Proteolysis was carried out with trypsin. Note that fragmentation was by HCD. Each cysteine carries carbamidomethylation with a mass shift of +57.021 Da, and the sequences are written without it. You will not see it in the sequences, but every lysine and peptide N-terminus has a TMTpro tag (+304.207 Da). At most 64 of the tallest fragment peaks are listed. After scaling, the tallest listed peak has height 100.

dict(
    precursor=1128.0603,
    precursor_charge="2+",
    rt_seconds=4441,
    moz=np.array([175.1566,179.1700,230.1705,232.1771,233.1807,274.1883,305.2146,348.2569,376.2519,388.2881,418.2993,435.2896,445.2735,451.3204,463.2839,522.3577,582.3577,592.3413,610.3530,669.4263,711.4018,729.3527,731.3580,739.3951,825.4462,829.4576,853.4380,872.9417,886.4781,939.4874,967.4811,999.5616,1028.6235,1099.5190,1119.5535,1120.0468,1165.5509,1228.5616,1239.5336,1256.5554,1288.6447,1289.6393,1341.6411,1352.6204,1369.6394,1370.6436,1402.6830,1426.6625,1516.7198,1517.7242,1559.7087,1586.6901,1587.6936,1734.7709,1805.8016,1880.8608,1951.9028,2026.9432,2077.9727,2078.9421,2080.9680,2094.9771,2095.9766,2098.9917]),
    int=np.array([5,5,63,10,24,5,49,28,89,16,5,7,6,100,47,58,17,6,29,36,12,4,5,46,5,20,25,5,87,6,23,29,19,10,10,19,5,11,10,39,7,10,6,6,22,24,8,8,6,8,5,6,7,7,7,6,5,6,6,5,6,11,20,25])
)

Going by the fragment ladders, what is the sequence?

The precursor sits at m/z 1128.0603 with charge 2+, so the neutral mass is 2254.106 Da.

y series | from C-terminus | start H2O + H+ (19.018):
y1 451.3204: +432.3026 = K(+304.21)
y2 522.3577: +71.0373 = A
y3 669.4263: +147.0686 = F
y4 829.4576: +160.0313 = C(+57.02)
y5 886.4781: +57.0205 = G
y6 999.5616: +113.0835 = L/I
y8 1288.6447: +289.0831 = a gap, perhaps C(+57.02) + E
y9 1402.6830: +114.0383 = N
y10 1516.7198: +114.0368 = N
MH+ minus the last y ion: 738.39 = an unread stretch

Beginning at a proton (1.007), read the b ions from the N-terminus:
b1 376.2519: +375.2446 = A with the terminal +304.21
b2 463.2839: +87.0320 = S
b3 610.3530: +147.0691 = F
b4 739.3951: +129.0421 = E
b5 853.4380: +114.0429 = N
b6 967.4811: +114.0431 = N
b8 1256.5554: +289.0743 = a gap, perhaps C(+57.02) + E
b9 1369.6394: +113.0840 = L/I
b10 1426.6625: +57.0231 = G
b11 1586.6901: +160.0276 = C(+57.02)
Whole peptide (MH+, less water) minus the last b ion: 650.41 = an unread stretch

Sequence with mass gaps: ASFENN[289.0743]LGCFAK. Mass does not tell L from I, so L stands for either.

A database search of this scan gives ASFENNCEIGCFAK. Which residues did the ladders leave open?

Gap 289.0743 -> C(+57.02)E (289.073)
Whole peptide: calculated 2254.101 Da, measured 2254.106.

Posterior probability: 0.99
Peak assignments: 451.3204: y1, 522.3577: y2, 669.4263: y3, 829.4576: y4, 886.4781: y5, 999.5616: y6, 1288.6447: y8, 1402.6830: y9, 1516.7198: y10, 376.2519: b1, 463.2839: b2, 610.3530: b3, 739.3951: b4, 853.4380: b5, 967.4811: b6, 1256.5554: b8, 1369.6394: b9, 1426.6625: b10, 1586.6901: b11, 445.2735: b2-H2O, 592.3413: b3-H2O, 1239.5336: b8-NH3, 1352.6204: b9-NH3, 348.2569: a1, 435.2896: a2, 582.3577: a3, 711.4018: a4, 825.4462: a5, 939.4874: a6, 1228.5616: a8, 1341.6411: a9, 1119.5535: precursor-NH3^2, 305.2146: intact tag, 1120.0468: precursor-NH3^2+i, 1289.6393: y8+i, 1370.6436: b9+i, 1517.7242: y10+i, 1587.6936: b11+i